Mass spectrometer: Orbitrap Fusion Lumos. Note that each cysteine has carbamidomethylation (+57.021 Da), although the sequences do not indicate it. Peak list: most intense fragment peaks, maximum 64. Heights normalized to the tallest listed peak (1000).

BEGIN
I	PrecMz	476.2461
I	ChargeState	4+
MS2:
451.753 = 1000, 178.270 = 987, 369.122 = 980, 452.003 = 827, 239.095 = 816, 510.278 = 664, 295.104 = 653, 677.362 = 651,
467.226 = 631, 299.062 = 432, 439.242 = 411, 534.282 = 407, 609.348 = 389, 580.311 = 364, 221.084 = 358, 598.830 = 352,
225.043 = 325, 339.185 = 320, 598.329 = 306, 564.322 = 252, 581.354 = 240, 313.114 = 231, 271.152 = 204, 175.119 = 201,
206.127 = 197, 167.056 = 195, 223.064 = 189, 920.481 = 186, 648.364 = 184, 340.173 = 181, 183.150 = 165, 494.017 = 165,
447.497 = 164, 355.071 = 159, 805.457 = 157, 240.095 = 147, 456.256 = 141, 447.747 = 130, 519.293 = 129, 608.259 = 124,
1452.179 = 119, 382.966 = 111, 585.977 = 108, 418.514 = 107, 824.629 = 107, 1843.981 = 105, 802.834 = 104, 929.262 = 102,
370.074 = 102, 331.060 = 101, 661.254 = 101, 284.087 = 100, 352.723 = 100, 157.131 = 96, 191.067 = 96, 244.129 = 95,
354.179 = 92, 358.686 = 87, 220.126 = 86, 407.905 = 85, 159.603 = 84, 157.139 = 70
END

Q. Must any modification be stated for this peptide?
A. Yes, it carries phosphorylation on S3.

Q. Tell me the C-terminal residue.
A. It is arginine (R).

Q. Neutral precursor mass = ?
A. Using (m/z − 1.00728) × 4, the mass is 1900.955 Da.

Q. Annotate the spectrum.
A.
175.119	y1
467.226	y3
580.311	y4
677.362	y5
339.185	y5++
805.457	y6
920.481	y7
534.282	y8++
598.329	y9++
271.152	b2
608.259	b5
340.173	b3-H3PO4
439.242	b4-H3PO4
220.126	b4-H3PO4++
510.278	b5-H3PO4
609.348	b6-H3PO4
564.322	b10-H3PO4++
451.753	precursor-H3PO4++++
519.293	int KFDK
452.003	precursor-H3PO4++++ M+1
598.830	y9++ M+1

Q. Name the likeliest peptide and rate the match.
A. RNS(ph)VAVKFDKPLYER (99%)

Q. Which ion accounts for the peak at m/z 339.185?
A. At m/z 339.185 the ion is y5++, which denotes the last 5 residues (PLYER), charge 2+.

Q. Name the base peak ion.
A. m/z 451.753 is due to precursor-H3PO4++++, that is, the whole peptide after loss of phosphoric acid.

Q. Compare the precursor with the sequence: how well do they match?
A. Calculation gives m/z 476.2463, hence an error of -0.4 ppm.

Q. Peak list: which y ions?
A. y1, y3, y4, y5, y6, y7, y8 and y9.